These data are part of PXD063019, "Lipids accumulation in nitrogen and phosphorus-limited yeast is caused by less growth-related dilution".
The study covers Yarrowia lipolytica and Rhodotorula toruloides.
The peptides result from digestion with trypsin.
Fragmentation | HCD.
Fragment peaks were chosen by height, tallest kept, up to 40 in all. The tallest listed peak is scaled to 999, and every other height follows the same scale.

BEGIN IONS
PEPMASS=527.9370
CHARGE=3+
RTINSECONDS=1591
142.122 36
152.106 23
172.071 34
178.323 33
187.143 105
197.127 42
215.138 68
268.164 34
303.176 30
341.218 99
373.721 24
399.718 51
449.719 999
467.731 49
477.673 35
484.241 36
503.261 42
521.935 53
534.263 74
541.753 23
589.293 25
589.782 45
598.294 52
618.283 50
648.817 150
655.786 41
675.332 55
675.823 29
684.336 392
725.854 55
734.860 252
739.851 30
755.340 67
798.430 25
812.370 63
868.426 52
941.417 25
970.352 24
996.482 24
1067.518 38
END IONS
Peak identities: 684.336 = y12++; 734.860 = y13++; 648.817 = y11++; 187.143 = a2; 534.263 = y9++; 215.138 = b2; 755.340 = y6; 725.854 = y13-H2O++; 675.332 = y12-H2O++; 521.935 = p-H2O+++; 868.426 = y7; 598.294 = y10++; 618.283 = y5; 589.782 = y10-NH3++; 197.127 = b2-H2O; 503.261 = y4; 1067.518 = y9; 268.164 = b3-H2O; 303.176 = y2; 675.823 = y12-NH3++; 589.293 = y10-H2O++; 996.482 = y8
Best hit: LTATQAQLHDAEQR - 99%
Modifications: none | Precursor error: -1.0 ppm | Bond coverage: 11 of 13 | Residues whose order the peaks leave open: A11-E12, Q13-R14